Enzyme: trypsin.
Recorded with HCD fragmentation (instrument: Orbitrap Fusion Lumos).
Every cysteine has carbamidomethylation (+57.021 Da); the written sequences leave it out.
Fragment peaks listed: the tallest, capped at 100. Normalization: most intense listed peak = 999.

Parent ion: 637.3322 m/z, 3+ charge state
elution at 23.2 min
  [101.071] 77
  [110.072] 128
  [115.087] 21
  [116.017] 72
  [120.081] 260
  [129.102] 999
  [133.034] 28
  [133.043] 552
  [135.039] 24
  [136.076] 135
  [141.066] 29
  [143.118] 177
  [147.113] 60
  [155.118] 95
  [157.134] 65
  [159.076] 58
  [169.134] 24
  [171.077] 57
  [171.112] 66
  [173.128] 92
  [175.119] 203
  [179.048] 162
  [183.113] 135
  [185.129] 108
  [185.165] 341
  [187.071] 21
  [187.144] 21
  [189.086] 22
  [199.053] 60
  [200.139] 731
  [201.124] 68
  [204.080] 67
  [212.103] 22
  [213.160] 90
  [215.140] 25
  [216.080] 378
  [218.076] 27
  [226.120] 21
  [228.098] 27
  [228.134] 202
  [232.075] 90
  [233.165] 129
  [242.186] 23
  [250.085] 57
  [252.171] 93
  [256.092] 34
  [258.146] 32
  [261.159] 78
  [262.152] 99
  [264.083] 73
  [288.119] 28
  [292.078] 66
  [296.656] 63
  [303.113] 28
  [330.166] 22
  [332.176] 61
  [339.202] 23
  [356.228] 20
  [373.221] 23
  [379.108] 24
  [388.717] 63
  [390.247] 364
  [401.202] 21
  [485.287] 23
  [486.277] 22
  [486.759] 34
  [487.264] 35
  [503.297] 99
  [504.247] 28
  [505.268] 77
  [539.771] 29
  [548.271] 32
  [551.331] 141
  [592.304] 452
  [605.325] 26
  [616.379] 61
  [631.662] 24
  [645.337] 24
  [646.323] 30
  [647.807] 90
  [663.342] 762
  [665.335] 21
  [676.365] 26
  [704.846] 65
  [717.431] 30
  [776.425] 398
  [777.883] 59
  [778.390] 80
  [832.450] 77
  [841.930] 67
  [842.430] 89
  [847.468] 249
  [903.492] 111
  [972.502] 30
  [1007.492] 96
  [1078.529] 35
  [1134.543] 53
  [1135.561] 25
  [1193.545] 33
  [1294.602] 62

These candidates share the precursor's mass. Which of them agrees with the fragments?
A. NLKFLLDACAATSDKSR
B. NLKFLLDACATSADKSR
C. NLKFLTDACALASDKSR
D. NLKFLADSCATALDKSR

C, that is, NLKFLTDACALASDKSR.

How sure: confident, 99%
Peak identities: y6 663.342; a2 200.139; imm. C(cam) 133.043; y5 592.304; y7 776.425; y3 390.247; imm. F 120.081; y8 847.468; y1 175.119; b2 228.134; int(FL-CO) 233.165; b8 903.492; int(AL) 185.129; b4 503.297; y2 262.152; y9 1007.492; int(AC) 232.075; y12++ 647.807; y15++ isotope 842.430; y14++ isotope 778.390; int(FL) 261.159; y4 505.268; b7 832.450; int(AC-CO) 204.080; y15++ 841.930; int(AL-CO) 157.134; y5++ 296.656; y7++ 388.717; y12 1294.602; y6++ 332.176; b5 616.379; y14++ 777.883; int(AS) 159.076; y10 1078.529; y4-H2O 487.264; y11 1193.545; b6 717.431; y10++ 539.771; int(AS-H2O) 141.066; y9++ 504.247; int(ACA) 303.113; int(TDA) 288.119; int(LT) 215.140; precursor-NH3+++ 631.662; y6-H2O 645.337; int(LK) 242.186; b3-NH3 339.202; b4-H2O 485.287; y3-NH3 373.221; int(LTD) 330.166; int(DA) 187.071; int(LTDA) 401.202; int(LT-CO) 187.144; b3 356.228